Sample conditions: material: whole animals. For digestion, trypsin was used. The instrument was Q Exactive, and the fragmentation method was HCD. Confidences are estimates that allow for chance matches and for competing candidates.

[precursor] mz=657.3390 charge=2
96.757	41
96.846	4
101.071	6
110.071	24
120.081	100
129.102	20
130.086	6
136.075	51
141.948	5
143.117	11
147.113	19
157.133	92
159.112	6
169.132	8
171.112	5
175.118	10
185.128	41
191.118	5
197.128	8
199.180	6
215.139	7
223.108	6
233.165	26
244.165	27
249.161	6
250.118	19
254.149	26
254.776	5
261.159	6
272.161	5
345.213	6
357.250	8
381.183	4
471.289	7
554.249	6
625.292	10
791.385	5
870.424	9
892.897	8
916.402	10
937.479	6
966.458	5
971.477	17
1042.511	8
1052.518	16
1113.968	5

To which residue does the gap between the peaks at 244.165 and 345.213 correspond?
The residue matching the gap of 101.048 is threonine (T), residue mass 101.048.

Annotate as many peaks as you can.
{"147.113": "y1", "244.165": "y2", "345.213": "y3", "870.424": "y8", "971.477": "y9", "1042.511": "y10", "272.161": "b3", "129.102": "y1-H2O", "130.086": "y1-NH3", "254.149": "b3-H2O", "1052.518": "b11-H2O", "120.081": "F immonium"}

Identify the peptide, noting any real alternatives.
ASLATSGFSFTPK (confidence 98%)

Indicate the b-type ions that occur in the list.
b3.

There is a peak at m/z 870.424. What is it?
At m/z 870.424 the ion is y8, which denotes the last 8 residues (SGFSFTPK), charge 1+.

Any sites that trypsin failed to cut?
Zero.